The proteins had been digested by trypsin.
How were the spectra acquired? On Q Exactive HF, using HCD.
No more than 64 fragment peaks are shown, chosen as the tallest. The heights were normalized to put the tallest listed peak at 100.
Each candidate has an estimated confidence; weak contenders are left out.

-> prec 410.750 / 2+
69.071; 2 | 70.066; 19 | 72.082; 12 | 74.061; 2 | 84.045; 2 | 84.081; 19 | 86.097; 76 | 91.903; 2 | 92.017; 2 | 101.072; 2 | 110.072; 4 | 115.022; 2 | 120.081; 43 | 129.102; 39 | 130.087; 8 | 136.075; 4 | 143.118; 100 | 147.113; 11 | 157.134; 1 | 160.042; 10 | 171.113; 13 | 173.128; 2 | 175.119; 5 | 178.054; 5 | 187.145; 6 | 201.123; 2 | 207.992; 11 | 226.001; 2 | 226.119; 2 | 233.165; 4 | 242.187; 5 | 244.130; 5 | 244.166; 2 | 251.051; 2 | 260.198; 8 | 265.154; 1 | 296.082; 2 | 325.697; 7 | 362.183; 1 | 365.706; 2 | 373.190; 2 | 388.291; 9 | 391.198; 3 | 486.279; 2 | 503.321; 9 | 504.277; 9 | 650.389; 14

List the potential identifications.
  GLFDKLK (95%)

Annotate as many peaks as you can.
y1 (147.113), y2 (260.198), y3 (388.291), y4 (503.321), y5 (650.389), y5^2 (325.697), b2 (171.113), y1-H2O (129.102), y1-NH3 (130.087), y2-H2O (242.187), a2 (143.118), internal DK (244.130), internal FDK (391.198), immonium K-NH3 (84.081), immonium L/I (86.097), immonium F (120.081)

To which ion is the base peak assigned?
The signal at m/z 143.118 is annotated a2: the first 2 residues (GL), charge 1+, minus CO.

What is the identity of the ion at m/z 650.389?
m/z 650.389: y5, the last 5 residues (FDKLK), charge 1+.

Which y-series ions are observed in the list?
y1, y2, y3, y4 and y5.